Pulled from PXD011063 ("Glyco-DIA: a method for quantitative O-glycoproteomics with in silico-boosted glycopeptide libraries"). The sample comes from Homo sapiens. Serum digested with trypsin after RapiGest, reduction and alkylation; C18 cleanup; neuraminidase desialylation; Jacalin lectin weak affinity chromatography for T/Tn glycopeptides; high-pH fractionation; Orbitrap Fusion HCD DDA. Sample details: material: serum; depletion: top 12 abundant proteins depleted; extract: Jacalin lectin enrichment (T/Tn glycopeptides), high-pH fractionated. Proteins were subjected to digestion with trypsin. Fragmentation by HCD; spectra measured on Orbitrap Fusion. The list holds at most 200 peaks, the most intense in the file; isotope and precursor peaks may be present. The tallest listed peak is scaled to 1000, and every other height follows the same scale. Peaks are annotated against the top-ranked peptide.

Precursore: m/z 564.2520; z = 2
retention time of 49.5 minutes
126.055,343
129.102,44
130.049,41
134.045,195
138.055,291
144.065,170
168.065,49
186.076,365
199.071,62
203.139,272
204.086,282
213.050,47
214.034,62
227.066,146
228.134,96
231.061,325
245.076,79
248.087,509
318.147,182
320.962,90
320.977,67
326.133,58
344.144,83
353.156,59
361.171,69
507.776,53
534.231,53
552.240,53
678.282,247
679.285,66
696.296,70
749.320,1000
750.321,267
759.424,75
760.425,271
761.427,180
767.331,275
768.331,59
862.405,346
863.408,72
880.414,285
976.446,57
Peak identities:
y1 +D: 134.045
y2 +N: 248.087
y3 +L: 361.171
b2 +ED: 245.076
b5 +AVH: 552.240
b7 +SG: 696.296
b8 +A: 767.331
b9 +L: 880.414
y2-NH3: 231.061
y3-NH3: 344.144
b2-H2O: 227.066
b5-H2O: 534.231
b7-H2O: 678.282
b8-H2O: 749.320
b9-H2O: 862.405
b10-H2O: 976.446
int(LN): 228.134
int(HSGA): 353.156
b7-H2O+i: 679.285
b8-H2O+i: 750.321
b8+i: 768.331
b9-H2O+i: 863.408
Leading candidate: EDAVHSGALND
Probability: 0.98
Mods: none; Calculated monoisotopic mass: 1126.4891 Da; Precursor error: +0.3 ppm; Backbone bonds with an ion: 6 of 10; Taxon: Homo sapiens; Observed mass: 1126.489 Da; Specificity: one end was not made by the enzyme